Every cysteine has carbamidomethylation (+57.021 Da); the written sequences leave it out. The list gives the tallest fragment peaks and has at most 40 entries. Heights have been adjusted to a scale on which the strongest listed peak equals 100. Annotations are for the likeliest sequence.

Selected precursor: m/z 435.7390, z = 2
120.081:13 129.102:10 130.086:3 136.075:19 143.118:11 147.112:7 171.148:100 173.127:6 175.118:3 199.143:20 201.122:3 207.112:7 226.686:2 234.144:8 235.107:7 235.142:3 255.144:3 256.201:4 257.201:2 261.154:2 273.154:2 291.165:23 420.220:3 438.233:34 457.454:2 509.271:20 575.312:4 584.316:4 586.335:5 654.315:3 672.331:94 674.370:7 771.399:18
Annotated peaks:
- y1, 147.112
- y2, 234.144
- y3, 291.165
- y4, 438.233
- y5, 509.271
- y6, 672.331
- y7, 771.399
- b2, 199.143
- y1-H2O, 129.102
- y1-NH3, 130.086
- y3-H2O, 273.154
- y4-H2O, 420.220
- a2, 171.148
- internal-YA-CO, 207.112
- internal-YA, 235.107
- F immonium, 120.081
- Y immonium, 136.075
Proposed peptide: VVYAFGSK, probability 0.99
Mass error: -1.4 ppm | Taxon: Caenorhabditis elegans

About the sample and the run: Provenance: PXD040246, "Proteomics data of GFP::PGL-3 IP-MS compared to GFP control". The sample material stems from Caenorhabditis elegans. Conditions of this sample: material: embryos; treatment: heat stress (26 °C); extract: GFP-Trap immunoprecipitation. Digestion protease: trypsin. Peptides were fragmented with HCD and the spectra were recorded on Orbitrap Exploris 480.